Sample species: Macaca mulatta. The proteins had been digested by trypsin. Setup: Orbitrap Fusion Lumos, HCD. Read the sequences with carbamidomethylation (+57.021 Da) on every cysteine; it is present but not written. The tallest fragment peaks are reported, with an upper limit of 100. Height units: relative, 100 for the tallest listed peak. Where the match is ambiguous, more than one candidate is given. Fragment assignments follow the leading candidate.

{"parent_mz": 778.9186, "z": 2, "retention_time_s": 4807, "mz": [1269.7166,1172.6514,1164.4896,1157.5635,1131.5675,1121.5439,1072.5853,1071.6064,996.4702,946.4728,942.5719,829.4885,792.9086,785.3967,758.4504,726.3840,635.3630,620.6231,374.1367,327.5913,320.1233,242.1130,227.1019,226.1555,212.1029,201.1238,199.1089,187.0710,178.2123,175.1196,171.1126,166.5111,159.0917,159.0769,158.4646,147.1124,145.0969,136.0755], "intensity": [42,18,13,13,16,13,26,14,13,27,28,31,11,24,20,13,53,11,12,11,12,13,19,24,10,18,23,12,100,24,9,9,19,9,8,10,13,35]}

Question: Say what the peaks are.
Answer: 175.1196 (y1), 758.4504 (y6), 829.4885 (y7), 942.5719 (y8), 1071.6064 (y9), 1172.6514 (y10), 1269.7166 (y11), 635.3630 (y11²⁺), 187.0710 (b2), 159.0769 (a2)

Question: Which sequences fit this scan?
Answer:
- DATPTELAELVNKR, 0.99

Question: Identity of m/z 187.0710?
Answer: m/z 187.0710 represents b2, namely the first 2 residues (DA), charge 1+.

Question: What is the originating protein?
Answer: Vitamin D-binding protein (GC, F6WR51), residues 448 to 461.

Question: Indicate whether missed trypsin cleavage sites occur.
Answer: Missed cleavage count: 1; located after K13.